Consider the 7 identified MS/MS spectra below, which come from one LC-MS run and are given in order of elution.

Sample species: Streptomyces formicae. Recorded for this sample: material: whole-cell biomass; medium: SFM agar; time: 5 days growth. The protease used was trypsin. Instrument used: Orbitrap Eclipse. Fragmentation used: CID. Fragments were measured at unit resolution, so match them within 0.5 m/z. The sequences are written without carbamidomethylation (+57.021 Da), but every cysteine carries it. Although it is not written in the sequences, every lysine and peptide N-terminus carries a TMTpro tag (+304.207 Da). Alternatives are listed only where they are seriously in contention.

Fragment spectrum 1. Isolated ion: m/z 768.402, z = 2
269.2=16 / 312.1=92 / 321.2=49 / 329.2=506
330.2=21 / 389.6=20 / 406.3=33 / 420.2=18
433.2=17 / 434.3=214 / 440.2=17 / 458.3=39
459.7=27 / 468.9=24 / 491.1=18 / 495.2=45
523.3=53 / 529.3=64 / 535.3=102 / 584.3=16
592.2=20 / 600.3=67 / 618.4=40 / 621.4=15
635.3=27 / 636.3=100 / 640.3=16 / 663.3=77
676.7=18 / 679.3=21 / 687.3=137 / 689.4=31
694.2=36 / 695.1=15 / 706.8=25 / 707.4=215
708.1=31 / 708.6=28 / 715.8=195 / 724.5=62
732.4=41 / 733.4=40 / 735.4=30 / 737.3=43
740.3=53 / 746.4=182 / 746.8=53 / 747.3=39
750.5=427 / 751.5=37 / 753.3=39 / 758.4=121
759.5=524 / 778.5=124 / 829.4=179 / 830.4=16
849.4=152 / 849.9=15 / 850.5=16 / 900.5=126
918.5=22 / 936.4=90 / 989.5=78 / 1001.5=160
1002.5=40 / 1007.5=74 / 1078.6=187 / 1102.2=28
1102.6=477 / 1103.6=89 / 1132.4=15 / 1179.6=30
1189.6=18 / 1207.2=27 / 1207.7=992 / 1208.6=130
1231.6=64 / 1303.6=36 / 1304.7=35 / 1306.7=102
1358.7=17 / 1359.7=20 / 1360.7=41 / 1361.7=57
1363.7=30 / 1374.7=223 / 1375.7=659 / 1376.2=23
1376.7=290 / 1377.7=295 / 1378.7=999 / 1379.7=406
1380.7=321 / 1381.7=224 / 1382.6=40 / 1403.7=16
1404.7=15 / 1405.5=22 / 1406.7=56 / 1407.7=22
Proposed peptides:
1. ETTAAASAAEPGR (prob. 99%)
PTMs: only the fixed ones
Monoisotopic mass: 1534.7912 Da
Intensity explained: 51%
Source protein: Transmembrane protein (KY5_2183, A0A291Q645)
Location: 5-17
Organism: Streptomyces formicae
Order not shown by the fragments: none
Matched peaks: 312.1 -> y3-17, 329.2 -> y3, 434.3 -> b1, 458.3 -> y4, 529.3 -> y5, 535.3 -> b2, 600.3 -> y6, 618.4 -> b3-18, 636.3 -> b3, 687.3 -> y7, 689.4 -> b4-18, 707.4 -> b4, 740.3 -> y8-18, 750.5 -> a5, 758.4 -> y8, 759.5 -> parent-18(2+), 778.5 -> b5, 829.4 -> y9, 830.4 -> y9 13C, 849.4 -> b6, 900.5 -> y10, 918.5 -> b7-18, 936.4 -> b7, 989.5 -> b8-18, 1001.5 -> y11, 1002.5 -> y11 13C, 1007.5 -> b8, 1078.6 -> b9, 1102.6 -> y12, 1103.6 -> y12 13C, 1189.6 -> b10-18, 1207.7 -> b10, 1208.6 -> b10 13C, 1304.7 -> b11, 1361.7 -> b12

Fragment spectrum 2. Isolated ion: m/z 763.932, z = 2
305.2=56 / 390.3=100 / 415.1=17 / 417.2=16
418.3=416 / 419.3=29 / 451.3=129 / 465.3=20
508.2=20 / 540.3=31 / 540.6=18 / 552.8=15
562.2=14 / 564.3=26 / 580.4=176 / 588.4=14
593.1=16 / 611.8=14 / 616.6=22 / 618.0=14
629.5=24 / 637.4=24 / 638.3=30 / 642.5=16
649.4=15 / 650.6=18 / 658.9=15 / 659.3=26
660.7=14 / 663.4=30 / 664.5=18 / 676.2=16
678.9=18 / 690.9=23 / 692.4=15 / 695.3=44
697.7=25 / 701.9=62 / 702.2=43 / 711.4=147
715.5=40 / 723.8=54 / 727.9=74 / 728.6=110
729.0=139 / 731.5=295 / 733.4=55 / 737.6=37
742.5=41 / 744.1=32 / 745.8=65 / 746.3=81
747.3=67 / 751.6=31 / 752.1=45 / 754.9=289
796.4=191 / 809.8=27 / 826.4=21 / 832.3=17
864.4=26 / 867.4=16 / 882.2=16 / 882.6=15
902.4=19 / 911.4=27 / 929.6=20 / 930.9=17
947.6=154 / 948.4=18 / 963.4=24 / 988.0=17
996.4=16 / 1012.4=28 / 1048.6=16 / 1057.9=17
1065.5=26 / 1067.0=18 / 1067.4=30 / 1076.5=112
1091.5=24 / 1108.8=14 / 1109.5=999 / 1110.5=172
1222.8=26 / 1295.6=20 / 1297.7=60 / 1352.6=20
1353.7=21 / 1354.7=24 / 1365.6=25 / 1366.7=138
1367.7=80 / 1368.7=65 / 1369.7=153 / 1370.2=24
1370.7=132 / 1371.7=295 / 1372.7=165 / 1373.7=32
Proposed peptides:
1. LPTDTDEK (prob. 99%)
PTMs: only the fixed ones
Monoisotopic mass: 1525.8485 Da
Intensity explained: 49%
Source protein: Lipoprotein (KY5_3470c, A0A291QAA1)
Location: 42-49
Organism: Streptomyces formicae
Order not shown by the fragments: none
Matched peaks: 390.3 -> a1, 418.3 -> b1, 419.3 -> b1 13C, 451.3 -> y1, 580.4 -> y2, 616.6 -> b3, 695.3 -> y3, 731.5 -> b4, 754.9 -> parent-18(2+), 796.4 -> y4, 911.4 -> y5, 947.6 -> b6, 948.4 -> b6 13C, 1012.4 -> y6, 1076.5 -> b7, 1091.5 -> y7-18, 1109.5 -> y7, 1110.5 -> y7 13C

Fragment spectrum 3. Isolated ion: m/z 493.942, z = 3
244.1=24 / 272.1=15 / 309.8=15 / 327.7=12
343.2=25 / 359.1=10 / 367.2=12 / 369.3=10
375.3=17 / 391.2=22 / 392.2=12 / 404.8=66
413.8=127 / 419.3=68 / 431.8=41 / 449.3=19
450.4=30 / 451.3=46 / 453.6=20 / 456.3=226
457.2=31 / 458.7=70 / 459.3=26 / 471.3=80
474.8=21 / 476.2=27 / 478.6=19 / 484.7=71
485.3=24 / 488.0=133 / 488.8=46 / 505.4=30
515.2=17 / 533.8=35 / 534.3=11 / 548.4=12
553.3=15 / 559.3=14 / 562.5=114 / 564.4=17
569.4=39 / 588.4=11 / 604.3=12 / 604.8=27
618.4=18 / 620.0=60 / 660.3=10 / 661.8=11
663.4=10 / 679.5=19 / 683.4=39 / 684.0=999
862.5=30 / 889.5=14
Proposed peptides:
1. TVVEEFGAAPR (prob. 90%)
PTMs: only the fixed ones
Monoisotopic mass: 1478.8054 Da
Intensity explained: 10%
Source protein: PAC domain-containing protein (KY5_7695c, A0A291QMM5)
Location: 451-461
Organism: Streptomyces formicae
Order not shown by the fragments: T1-E5, P10-R11
Matched peaks: 343.2 -> y3, 431.8 -> b5(2+), 471.3 -> y5, 533.8 -> b7(2+), 569.4 -> b8(2+), 604.8 -> b9(2+), 618.4 -> y6, 862.5 -> b5

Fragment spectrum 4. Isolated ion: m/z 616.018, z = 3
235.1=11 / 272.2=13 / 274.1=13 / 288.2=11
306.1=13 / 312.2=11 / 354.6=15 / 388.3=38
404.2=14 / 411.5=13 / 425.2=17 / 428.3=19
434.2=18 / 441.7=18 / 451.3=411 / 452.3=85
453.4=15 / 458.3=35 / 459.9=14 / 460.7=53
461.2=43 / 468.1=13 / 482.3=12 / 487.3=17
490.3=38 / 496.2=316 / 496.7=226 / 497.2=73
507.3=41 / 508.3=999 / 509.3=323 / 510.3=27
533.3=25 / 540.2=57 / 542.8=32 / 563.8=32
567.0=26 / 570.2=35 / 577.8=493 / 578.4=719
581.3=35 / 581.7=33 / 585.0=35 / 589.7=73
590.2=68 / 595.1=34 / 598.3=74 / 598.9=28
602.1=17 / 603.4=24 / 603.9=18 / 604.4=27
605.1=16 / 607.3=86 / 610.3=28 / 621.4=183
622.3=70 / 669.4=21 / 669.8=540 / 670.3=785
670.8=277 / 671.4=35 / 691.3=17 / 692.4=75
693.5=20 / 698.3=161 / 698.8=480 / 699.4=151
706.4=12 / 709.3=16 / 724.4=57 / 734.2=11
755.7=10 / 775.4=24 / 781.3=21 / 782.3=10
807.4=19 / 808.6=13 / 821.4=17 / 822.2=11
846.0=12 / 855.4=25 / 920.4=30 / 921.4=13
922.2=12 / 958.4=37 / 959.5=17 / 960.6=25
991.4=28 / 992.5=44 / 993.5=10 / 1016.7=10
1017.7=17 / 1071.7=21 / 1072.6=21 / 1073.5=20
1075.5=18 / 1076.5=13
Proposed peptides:
1. CEVQVAYAIGK (prob. 99%)
PTMs: only the fixed ones
Monoisotopic mass: 1845.0316 Da
Intensity explained: 52%
Source protein: S-adenosylmethionine synthase (metK, A0ABY3WMX8)
Location: 317-327
Organism: Streptomyces formicae
Order not shown by the fragments: C1-V5
Matched peaks: 451.3 -> y1, 452.3 -> y1 13C, 490.3 -> y2-18, 496.2 -> b6(2+), 508.3 -> y2, 509.3 -> y2 13C, 577.8 -> b7(2+) or y8(2+), 603.4 -> y3-18, 621.4 -> y3, 622.3 -> y3 13C, 670.3 -> b9(2+), 692.4 -> y4, 698.8 -> b10(2+), 855.4 -> y5, 920.4 -> b5, 921.4 -> b5 13C, 991.4 -> b6

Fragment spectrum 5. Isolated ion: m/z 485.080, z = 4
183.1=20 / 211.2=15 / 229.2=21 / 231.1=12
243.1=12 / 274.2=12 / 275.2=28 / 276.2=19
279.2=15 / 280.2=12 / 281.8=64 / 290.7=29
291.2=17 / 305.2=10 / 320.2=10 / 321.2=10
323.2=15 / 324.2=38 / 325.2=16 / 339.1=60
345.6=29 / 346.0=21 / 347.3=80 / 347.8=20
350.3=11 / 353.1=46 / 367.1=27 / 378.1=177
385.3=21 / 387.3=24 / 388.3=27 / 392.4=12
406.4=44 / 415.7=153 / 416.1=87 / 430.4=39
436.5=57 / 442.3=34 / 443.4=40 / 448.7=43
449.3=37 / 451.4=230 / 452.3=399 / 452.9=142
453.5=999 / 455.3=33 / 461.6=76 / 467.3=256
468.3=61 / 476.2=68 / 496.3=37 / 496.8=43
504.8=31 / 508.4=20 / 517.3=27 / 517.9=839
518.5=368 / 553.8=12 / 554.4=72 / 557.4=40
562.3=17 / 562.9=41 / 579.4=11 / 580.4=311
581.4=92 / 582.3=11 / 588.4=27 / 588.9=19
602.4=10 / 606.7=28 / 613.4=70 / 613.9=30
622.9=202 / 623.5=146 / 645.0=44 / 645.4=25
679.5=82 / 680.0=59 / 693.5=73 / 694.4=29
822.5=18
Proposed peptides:
1. ALLKPLLEK (prob. 99%)
PTMs: only the fixed ones
Monoisotopic mass: 1936.2907 Da
Intensity explained: 34%
Source protein: Putative hydrolase (KY5_4448, A0A291QD76)
Location: 86-94
Organism: Streptomyces formicae
Order not shown by the fragments: A1-K4, P5-L6
Matched peaks: 451.4 -> y1, 452.3 -> y5(2+), 517.9 -> b4(2+), 580.4 -> y2, 581.4 -> y2 13C, 622.9 -> b6(2+), 679.5 -> b7(2+), 693.5 -> y3, 694.4 -> y3 13C

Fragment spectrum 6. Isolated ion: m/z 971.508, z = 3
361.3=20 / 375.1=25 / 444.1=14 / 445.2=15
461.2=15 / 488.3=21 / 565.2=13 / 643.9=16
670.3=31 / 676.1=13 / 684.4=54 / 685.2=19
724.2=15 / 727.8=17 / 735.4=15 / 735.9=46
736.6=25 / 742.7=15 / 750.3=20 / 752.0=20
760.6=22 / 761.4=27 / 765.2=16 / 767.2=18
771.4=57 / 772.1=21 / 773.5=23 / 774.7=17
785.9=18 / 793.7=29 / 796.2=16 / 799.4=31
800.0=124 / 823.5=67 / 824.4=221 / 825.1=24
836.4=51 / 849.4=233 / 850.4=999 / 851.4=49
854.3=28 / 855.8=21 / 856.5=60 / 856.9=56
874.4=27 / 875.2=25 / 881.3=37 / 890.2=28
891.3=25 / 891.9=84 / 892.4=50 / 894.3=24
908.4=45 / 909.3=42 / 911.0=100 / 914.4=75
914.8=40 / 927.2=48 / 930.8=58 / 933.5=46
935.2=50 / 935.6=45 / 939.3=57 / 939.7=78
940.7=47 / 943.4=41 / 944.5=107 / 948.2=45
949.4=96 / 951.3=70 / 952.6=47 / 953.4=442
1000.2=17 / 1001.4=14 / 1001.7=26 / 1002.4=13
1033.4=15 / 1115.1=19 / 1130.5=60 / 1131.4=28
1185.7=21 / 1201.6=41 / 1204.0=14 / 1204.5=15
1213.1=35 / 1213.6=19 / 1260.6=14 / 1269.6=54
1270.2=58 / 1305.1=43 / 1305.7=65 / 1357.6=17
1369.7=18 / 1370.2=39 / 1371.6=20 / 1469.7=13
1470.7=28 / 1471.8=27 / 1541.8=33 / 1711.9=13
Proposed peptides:
1. GTYFTPTLTAIAGLAESDDPVLAER (prob. 90%)
PTMs: only the fixed ones
Monoisotopic mass: 2911.5140 Da
Intensity explained: 24%
Source protein: Amidohydrolase-related domain-containing protein (KY5_6835c, A0A291QK71)
Location: 298-322
Organism: Streptomyces formicae
Order not shown by the fragments: G1-F4, P6-L8, T9-I11, E16-S17, P20-V21, A23-R25
Matched peaks: 375.1 -> y3, 488.3 -> y4, 684.4 -> y6, 685.2 -> y6 13C, 771.4 -> b12(2+), 773.5 -> b4, 799.4 -> y7, 800.0 -> b13(2+), 874.4 -> b5, 891.9 -> b15(2+), 914.4 -> y8, 953.4 -> b6-18, 1130.5 -> y10, 1131.4 -> y10 13C, 1185.7 -> b8, 1201.6 -> y11, 1213.1 -> b21(2+), 1371.6 -> y13, 1470.7 -> b11, 1471.8 -> b11 13C, 1541.8 -> b12

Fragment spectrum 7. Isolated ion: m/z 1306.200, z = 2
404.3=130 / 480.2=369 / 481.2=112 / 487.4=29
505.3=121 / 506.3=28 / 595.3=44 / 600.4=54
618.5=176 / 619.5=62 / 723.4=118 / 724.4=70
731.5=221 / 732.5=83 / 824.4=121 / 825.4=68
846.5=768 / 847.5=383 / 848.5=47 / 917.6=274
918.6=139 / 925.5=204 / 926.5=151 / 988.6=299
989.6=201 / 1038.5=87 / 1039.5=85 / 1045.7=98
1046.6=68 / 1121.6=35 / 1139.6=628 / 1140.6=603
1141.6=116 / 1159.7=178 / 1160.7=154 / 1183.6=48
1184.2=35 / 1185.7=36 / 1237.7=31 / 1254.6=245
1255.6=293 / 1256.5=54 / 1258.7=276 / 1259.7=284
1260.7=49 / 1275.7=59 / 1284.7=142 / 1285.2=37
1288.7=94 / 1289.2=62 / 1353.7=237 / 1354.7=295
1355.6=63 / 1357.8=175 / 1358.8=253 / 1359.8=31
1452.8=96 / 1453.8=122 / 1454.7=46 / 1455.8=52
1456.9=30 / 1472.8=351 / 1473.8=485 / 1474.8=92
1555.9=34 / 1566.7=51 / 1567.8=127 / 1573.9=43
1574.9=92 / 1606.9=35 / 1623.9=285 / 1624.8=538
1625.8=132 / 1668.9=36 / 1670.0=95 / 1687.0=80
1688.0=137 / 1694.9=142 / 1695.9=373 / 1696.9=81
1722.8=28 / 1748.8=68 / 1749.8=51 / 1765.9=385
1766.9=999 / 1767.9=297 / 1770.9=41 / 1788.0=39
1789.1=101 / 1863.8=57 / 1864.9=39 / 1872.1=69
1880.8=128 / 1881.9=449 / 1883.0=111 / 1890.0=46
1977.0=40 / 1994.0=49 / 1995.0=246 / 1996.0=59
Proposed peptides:
1. VTLLDAAGNVVDTLTTGADGTFR (prob. 99%)
PTMs: only the fixed ones
Monoisotopic mass: 2610.3826 Da
Intensity explained: 55%
Source protein: alpha-amylase (KY5_6796, A0A291QK14)
Location: 748-770
Organism: Streptomyces formicae
Order not shown by the fragments: G17-A18, G20-R23
Matched peaks: 404.3 -> b1, 480.2 -> y4, 481.2 -> y4 13C, 487.4 -> b2-18, 505.3 -> b2, 506.3 -> b2 13C, 595.3 -> y5, 600.4 -> b3-18, 618.5 -> b3, 619.5 -> b3 13C, 723.4 -> y7, 724.4 -> y7 13C, 731.5 -> b4, 732.5 -> b4 13C, 824.4 -> y8, 825.4 -> y8 13C, 846.5 -> b5, 847.5 -> b5 13C, 917.6 -> b6, 918.6 -> b6 13C, 925.5 -> y9, 926.5 -> y9 13C, 988.6 -> b7, 989.6 -> b7 13C, 1038.5 -> y10, 1045.7 -> b8, 1046.6 -> b8 13C, 1121.6 -> y11-18, 1139.6 -> y11, 1159.7 -> b9, 1160.7 -> b9 13C, 1237.7 -> y12-17, 1254.6 -> y12, 1258.7 -> b10, 1353.7 -> y13, 1357.8 -> b11, 1452.8 -> y14, 1455.8 -> b12-17, 1456.9 -> b12-17 13C, 1472.8 -> b12, 1555.9 -> b13-18, 1566.7 -> y15, 1573.9 -> b13, 1606.9 -> y16-17, 1623.9 -> y16, 1668.9 -> b14-18, 1670.0 -> b14-17, 1687.0 -> b14, 1694.9 -> y17, 1748.8 -> y18-17, 1749.8 -> y18-17 13C, 1765.9 -> y18, 1770.9 -> b15-17, 1788.0 -> b15, 1863.8 -> y19-17, 1864.9 -> y19-17 13C, 1872.1 -> b16-17, 1880.8 -> y19, 1977.0 -> y20-17, 1994.0 -> y20